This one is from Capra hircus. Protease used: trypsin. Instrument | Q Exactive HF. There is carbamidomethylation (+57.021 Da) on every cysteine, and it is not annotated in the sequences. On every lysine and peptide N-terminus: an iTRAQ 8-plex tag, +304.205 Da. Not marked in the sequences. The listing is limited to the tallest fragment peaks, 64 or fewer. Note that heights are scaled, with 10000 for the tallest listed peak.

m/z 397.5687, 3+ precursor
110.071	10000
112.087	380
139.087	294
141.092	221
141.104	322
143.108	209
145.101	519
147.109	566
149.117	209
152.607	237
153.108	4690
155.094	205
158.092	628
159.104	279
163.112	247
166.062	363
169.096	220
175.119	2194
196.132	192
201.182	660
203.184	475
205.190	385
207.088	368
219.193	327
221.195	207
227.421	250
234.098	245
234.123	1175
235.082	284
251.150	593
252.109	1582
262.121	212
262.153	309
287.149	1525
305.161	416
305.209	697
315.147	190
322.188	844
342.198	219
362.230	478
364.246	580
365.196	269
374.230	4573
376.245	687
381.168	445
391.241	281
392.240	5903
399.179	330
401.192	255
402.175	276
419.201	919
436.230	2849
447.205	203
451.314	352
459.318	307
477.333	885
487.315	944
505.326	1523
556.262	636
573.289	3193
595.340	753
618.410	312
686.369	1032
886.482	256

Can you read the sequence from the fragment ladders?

Precursor at m/z 397.5687 and 3+, hence neutral mass 1189.684 Da.

y ions in order from the C-terminus, measured from water plus a proton (19.018):
y1 175.119: +156.101 = R
y2 322.188: +147.069 = F
y3 436.230: +114.042 = N
y4 573.289: +137.059 = H
y5 686.369: +113.080 = L/I
Difference between MH+ and the last y ion: 504.32 = maybe L/I + S, or T + V, after taking off the terminal +304.21; order not shown

For the b series, read from the N-terminus and start from a proton (1.007):
b1 392.240: +391.233 = S with the terminal +304.21
b2 505.326: +113.086 = L/I
b3 618.410: +113.084 = L/I

The peptide in the match is SIIHNFR, at 1189.687 Da by calculation. Telling L from I takes more than these masses.

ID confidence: 99%
Marked peaks: 110.071 H immonium, 112.087 R-NH3 immonium, 158.092 y1-NH3, 175.119 y1, 234.123 internal NF-CO, 251.150 internal IH, 252.109 internal HN, 262.121 internal NF, 287.149 y4(2+), 305.161 y2-NH3, 322.188 y2, 364.246 a1, 365.196 internal IHN, 392.240 b1, 399.179 internal HNF, 419.201 y3-NH3, 436.230 y3, 477.333 a2, 487.315 b2-H2O, 505.326 b2, 556.262 y4-NH3, 573.289 y4, 618.410 b3, 686.369 y5